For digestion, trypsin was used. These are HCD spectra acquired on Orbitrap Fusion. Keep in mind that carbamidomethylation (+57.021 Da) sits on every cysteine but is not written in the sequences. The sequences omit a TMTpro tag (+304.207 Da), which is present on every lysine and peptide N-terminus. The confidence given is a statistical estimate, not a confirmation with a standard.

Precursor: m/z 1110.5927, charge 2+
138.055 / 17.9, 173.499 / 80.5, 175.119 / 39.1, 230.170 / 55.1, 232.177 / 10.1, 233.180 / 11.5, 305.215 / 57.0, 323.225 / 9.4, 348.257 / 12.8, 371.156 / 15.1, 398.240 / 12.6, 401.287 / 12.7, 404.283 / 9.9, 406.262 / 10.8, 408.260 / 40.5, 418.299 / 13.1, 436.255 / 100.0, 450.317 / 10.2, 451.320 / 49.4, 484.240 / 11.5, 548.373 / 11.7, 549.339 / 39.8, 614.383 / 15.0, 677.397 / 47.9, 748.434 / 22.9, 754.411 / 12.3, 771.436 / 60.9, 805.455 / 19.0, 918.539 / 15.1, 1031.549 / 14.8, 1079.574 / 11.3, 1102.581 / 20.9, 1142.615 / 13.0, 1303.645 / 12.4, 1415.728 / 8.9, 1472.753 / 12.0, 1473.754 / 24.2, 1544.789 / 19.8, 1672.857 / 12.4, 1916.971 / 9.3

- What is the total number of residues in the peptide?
  It contains 18 residues.

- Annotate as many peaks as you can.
  175.119 -> y1, 401.287 -> y3, 771.436 -> y7, 1142.615 -> y11, 1415.728 -> y13, 1472.753 -> y14, 436.255 -> b1, 549.339 -> b2, 677.397 -> b3, 748.434 -> b4, 805.455 -> b5, 918.539 -> b6, 754.411 -> y7-NH3, 1672.857 -> b14-H2O, 408.260 -> a1, 371.156 -> internal PSGE, 484.240 -> internal PSGEI, 305.215 -> intact tag

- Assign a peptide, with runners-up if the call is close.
  MLQAGLCGSQVPSGEILR - firm

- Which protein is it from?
  Elongator complex protein 1 (Elp1, Q8VHU4), residues 671 to 688; the same sequence is also encoded elsewhere (other genes: 1).

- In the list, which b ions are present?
  b1, b2, b3, b4, b5 and b6.

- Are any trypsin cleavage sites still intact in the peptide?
  None were missed.

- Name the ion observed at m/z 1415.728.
  The identity of the m/z 1415.728 peak is y13: the last 13 residues (LCGSQVPSGEILR), charge 1+.